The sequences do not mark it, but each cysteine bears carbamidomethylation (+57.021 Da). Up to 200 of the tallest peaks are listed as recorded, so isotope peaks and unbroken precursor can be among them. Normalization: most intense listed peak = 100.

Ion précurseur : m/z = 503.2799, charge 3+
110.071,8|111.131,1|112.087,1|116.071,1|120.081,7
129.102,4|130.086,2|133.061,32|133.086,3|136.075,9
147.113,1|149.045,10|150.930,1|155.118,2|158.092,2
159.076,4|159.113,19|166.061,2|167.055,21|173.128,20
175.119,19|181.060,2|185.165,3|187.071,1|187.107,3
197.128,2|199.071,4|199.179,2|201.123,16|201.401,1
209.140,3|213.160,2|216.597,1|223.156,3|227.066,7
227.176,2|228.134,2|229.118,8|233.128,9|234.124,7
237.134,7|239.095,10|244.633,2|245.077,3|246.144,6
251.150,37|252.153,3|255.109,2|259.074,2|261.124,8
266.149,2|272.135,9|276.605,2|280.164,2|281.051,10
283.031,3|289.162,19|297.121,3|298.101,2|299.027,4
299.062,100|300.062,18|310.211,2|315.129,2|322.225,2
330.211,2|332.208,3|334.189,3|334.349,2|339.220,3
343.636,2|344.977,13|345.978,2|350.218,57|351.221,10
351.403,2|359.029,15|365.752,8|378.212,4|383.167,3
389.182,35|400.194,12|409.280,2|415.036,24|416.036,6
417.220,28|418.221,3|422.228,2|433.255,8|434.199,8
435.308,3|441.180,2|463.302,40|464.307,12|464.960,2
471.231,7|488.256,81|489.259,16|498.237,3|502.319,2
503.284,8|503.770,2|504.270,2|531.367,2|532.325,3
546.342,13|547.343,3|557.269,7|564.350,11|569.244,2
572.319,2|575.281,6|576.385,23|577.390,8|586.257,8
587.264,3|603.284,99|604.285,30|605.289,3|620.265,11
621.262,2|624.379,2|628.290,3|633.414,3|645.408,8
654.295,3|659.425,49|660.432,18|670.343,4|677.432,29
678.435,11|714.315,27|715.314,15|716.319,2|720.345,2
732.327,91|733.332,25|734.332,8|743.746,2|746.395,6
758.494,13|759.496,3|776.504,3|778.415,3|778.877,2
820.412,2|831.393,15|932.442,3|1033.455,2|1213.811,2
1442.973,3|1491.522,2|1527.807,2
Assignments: 175.12 is y1 +R, 289.16 is y2 +N, 417.22 is y3 +Q, 488.26 is y4 +A, 244.63 is y4(2+), 603.28 is y5 +D, 732.33 is y6 +E, 831.39 is y7 +V, 932.44 is y8 +T, 251.15 is b2 +LH, 350.22 is b3 +V, 463.30 is b4 +L, 576.39 is b5 +I, 677.43 is b6 +T, 339.22 is b6(2+), 776.50 is b7 +V, 158.09 is y1-17, 272.14 is y2-17, 400.19 is y3-17, 471.23 is y4-17, 586.26 is y5-17, 714.32 is y6-18, 332.21 is b3-18, 659.43 is b6-18, 330.21 is b6-18(2+), 758.49 is b7-18, 223.16 is a2, 322.23 is a3, 435.31 is a4, 159.08 is internal DA-28, 173.13 is internal TV-28, 185.17 is internal VL-28, 187.07 is internal DA, 199.18 is internal LI-28, 201.12 is internal TV, 209.14 is internal HV-28, 213.16 is internal VL, 227.07 is internal ED-18, 227.18 is internal LI, 229.12 is internal VE, 237.13 is internal HV, 245.08 is internal ED, 315.13 is internal DAQ, 110.07 is imm H, 112.09 is imm R-17, 252.15 is b2 iso1, 351.22 is b3 iso1, 418.22 is y3 iso1, 464.31 is b4 iso1, 489.26 is y4 iso1, 577.39 is b5 iso1, 587.26 is y5-17 iso1, 604.29 is y5 iso1, 605.29 is y5 iso2, 660.43 is b6-18 iso1, 678.44 is b6 iso1, 715.31 is y6-18 iso1, 716.32 is y6-18 iso2, 733.33 is y6 iso1, 734.33 is y6 iso2, 759.50 is b7-18 iso1
Match: LHVLITVEDAQNR
Reliability: confident
Molecular formula: C65H110N20O21; Precursor mass error: +1.6 ppm; Intensity explained: 61%; Bond coverage: 11 of 12; Neutral mass: 1506.818 Da; Order not shown by the fragments: L1-H2

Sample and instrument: Species sampled: Homo sapiens. Acquired with HCD fragmentation.